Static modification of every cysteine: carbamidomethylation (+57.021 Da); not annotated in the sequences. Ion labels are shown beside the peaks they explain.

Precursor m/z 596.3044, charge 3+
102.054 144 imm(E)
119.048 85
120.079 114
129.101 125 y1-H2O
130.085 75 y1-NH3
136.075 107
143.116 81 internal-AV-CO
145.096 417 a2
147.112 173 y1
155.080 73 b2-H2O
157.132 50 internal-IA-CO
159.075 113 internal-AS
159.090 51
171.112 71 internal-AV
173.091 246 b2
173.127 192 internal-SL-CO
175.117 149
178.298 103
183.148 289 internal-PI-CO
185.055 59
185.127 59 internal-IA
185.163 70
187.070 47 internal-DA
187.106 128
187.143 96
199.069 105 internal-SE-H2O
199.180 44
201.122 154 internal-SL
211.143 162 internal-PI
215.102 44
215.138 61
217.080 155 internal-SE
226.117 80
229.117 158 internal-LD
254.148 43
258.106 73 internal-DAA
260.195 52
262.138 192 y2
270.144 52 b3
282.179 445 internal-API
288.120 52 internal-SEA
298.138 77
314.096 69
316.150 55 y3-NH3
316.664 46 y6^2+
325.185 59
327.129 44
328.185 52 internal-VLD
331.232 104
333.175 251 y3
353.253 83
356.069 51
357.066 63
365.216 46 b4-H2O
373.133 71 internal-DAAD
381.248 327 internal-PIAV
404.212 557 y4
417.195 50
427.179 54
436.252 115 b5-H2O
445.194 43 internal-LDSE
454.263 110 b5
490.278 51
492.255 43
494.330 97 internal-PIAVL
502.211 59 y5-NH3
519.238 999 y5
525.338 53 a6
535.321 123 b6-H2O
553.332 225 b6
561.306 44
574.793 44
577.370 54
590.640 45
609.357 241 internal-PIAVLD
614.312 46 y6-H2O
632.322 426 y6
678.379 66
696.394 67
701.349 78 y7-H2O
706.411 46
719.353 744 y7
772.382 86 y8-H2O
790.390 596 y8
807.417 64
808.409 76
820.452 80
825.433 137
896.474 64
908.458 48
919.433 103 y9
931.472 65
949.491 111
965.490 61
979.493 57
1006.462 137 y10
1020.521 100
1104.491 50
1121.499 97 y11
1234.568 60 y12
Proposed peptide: TAPIAVLDSEASLDAADK
Chance of being right: 0.99
PTMs: none | Calculated mass: 1785.8996 Da | Precursor mass error: -4.6 ppm | Explained intensity: 74% | Cleavages seen: 15 of 17 | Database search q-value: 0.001 | Stretches of unproven order: T1-A2, I4-A5

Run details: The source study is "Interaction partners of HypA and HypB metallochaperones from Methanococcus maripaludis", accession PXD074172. Sampled organism(s): Methanococcus maripaludis. The study identifies proteins that interact with the nickel metallochaperones HypA and HypB in the methanogen Methanococcus maripaludis. Strep-tagged HypA or HypB was overexpressed in M. maripaludis and affinity purified, and co-purifying proteins were identified by LC-MS/MS. Recorded for this sample: material: Strep-Tactin affinity-purified protein complexes. Digestion of the proteins employed trypsin. The data come from Orbitrap Fusion Lumos.